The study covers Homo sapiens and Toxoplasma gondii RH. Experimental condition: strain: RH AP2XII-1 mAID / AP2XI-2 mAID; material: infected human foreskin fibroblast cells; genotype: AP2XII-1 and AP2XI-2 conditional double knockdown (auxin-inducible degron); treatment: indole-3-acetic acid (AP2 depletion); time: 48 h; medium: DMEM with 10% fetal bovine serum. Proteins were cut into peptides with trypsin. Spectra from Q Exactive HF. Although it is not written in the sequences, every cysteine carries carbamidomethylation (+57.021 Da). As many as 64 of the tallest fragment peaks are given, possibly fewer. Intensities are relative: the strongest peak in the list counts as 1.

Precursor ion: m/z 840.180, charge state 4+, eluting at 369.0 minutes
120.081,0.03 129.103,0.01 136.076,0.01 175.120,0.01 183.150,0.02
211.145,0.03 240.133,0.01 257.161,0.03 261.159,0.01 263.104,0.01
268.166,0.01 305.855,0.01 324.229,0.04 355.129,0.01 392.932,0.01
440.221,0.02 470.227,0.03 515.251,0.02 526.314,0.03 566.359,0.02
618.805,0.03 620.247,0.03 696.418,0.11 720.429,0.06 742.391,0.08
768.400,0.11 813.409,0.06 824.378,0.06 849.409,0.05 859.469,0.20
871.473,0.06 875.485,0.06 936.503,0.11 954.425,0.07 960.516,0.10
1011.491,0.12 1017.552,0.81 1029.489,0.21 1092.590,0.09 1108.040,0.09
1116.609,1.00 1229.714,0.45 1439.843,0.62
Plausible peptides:
1. QKAESLQQDFGFDFYNPLLVGTYAVTHLR (confidence 90%)
Elemental formula: C155H229N39O45
Intensity explained: 77%
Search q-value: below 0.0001
Protein: Uncharacterized protein (TGRH88_008030, A0A7J6KD13)
What each peak is: 175.120 (y1), 526.314 (y4), 696.418 (y6), 859.469 (y7), 960.516 (y8), 1017.552 (y9), 1116.609 (y10), 1229.714 (y11), 1439.843 (y13), 720.429 (y13(2+)), 257.161 (b2), 240.133 (b2-NH3), 440.221 (b4-NH3), 768.400 (b7-NH3), 1011.491 (b9-NH3), 183.150 (int. PL-CO), 211.145 (int. PL), 263.104 (int. DF), 324.229 (int. PLL), 120.081 (imm. F), 136.076 (imm. Y)